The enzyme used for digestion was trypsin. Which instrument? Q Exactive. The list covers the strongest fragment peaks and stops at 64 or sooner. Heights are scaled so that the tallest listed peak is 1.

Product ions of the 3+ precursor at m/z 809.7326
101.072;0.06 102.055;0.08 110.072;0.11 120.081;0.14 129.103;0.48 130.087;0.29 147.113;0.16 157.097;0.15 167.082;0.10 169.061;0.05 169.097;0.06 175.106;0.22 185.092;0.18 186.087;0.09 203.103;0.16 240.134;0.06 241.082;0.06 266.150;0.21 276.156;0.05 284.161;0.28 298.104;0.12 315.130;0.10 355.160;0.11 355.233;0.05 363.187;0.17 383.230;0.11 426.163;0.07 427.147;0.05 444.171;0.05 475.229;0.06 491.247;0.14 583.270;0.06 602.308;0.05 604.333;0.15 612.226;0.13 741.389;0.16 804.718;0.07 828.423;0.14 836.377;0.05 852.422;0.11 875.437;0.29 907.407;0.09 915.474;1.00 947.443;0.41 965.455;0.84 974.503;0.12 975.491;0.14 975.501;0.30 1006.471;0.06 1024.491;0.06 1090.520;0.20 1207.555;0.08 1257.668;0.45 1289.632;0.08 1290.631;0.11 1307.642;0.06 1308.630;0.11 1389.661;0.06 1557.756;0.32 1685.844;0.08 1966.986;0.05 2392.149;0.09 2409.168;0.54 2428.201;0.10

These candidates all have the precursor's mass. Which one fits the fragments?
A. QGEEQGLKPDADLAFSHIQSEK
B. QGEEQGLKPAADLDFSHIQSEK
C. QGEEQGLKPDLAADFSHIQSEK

The answer is B. Matched b and y ions per candidate: 13 for A, 16 for B and 14 for C.

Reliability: 0.99
Fragment annotation: 147.113 is y1, 276.156 is y2, 363.187 is y3, 491.247 is y4, 604.333 is y5, 741.389 is y6, 828.423 is y7, 975.491 is y8, 1090.520 is y9, 602.308 is y10 2+, 1389.661 is y12, 1557.756 is y14, 1685.844 is y15, 186.087 is b2, 315.130 is b3, 444.171 is b4, 129.103 is y1-H2O, 130.087 is y1-NH3, 1966.986 is y18-NH3, 169.061 is b2-NH3, 298.104 is b3-NH3, 426.163 is b4-H2O, 427.147 is b4-NH3, 612.226 is b6-NH3, 852.422 is b8-H2O, 1207.555 is b12-NH3, 1024.491 is b19-NH3 2+, 101.072 is a1, 240.134 is int(PAA), 355.160 is int(PAAD), 583.270 is int(PAADLD), 102.055 is E immonium, 110.072 is H immonium, 120.081 is F immonium